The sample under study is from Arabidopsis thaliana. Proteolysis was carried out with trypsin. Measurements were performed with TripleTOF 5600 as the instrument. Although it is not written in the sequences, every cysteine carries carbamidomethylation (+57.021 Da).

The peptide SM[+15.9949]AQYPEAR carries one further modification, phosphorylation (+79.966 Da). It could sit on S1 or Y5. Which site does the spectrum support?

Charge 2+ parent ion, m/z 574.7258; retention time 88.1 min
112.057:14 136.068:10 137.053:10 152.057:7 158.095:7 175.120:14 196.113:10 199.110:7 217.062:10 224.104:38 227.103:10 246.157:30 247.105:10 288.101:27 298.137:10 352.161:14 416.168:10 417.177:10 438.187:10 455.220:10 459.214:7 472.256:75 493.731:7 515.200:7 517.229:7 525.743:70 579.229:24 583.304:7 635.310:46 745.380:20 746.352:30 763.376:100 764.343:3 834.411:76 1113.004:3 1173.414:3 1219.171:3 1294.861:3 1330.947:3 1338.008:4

The site turns out to be S1: S[+79.9663]M[+15.9949]AQYPEAR. The assignment to S1 agrees with y5 at 635.310, y6 at 763.376 and y7 at 834.411, while the assignment to Y5 does not.

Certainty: 99%
Assigned peaks: y1-NH3 158.095; y1 175.120; internal-PE-CO 199.110; b2-H3PO4 217.062; internal-PE 227.103; y2 246.157; b3-H3PO4 288.101; b4-H3PO4 416.168; y4-NH3 455.220; y4 472.256; precursor-H3PO4^2+ 525.743; b5-H3PO4 579.229; y5 635.310; y6-NH3 746.352; y6 763.376; y7 834.411